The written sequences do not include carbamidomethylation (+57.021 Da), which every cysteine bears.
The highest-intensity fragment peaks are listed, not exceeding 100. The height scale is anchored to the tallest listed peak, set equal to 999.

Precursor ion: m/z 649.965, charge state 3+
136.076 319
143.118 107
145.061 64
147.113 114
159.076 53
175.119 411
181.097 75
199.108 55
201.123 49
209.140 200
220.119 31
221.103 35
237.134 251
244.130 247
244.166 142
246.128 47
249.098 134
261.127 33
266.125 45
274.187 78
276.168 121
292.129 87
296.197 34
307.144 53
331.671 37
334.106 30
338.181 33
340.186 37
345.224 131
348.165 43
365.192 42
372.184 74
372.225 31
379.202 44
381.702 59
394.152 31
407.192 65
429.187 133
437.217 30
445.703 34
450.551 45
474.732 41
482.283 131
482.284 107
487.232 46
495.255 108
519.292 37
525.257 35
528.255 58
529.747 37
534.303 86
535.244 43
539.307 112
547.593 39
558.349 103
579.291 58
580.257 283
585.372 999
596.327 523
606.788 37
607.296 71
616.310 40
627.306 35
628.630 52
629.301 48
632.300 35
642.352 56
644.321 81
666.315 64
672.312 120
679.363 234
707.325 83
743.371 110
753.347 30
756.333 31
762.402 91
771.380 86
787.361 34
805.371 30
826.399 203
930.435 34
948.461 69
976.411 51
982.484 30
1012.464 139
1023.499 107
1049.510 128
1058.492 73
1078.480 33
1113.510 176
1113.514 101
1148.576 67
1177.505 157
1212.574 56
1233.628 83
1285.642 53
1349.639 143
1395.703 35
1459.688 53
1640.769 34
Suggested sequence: SGVYQHVTGEM(ox)M(ox)GGHAVR [secure]
Formula: C80H126N26O27S2
Monoisotopic mass: 1946.8727 Da
Explained intensity: 47%
Residues the ladder does not order: S1-G2, T8-E10
Fragment annotation: 596.327 [y6+], 175.119 [y1+], 136.076 [immonium Y], 580.257 [y11-H2O++], 244.130 [b3+], 679.363 [y7-CH4SO+], 826.399 [y8-CH4SO+], 1113.510 [y11-CH4SO+], 1177.505 [y11+], 1349.639 [y13-CH4SO+], 1012.464 [y10-CH4SO+], 429.187 [int(YQH)], 345.224 [y3+], 482.283 [y4+], 672.312 [b6+], 539.307 [y5+], 743.371 [y7+], 771.380 [b7+], 707.325 [y13++], 274.187 [y2+], 372.184 [y7++], 1058.492 [b10+], 407.192 [b4+], 145.061 [b2+], 528.255 [int(VYQH)], 1212.574 [y12-CH4SO+], 628.630 [precursor-CH4SO+++], 266.125 [int(GHA)], 535.244 [b5+], 365.192 [int(QHV)], 340.186 [y7-CH4SO++], 529.747 [b10++], 445.703 [y8++], 1640.769 [y15-CH4SO+], 338.181 [int(HVT)], 334.106 [int(GEM(ox))]

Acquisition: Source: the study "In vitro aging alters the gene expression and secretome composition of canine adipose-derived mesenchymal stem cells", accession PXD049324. Origin (species): Canis lupus familiaris. The study asks how in vitro aging (serial passaging) of canine adipose-derived mesenchymal stem cells changes their gene expression and secretome. Conditioned serum-free medium was collected from cells of six donors at passages 3 and 6 and analysed by LC-MS/MS proteomics. The sample: strain: adipose-derived mesenchymal stem cells; material: secretome (conditioned culture medium); health: healthy donor; medium: serum-free DMEM low glucose, 48 h; extract: TCA/deoxycholate protein precipitation, trypsin digest. The peptides result from digestion with trypsin. The mass spectrometer used for acquisition was Q Exactive Plus.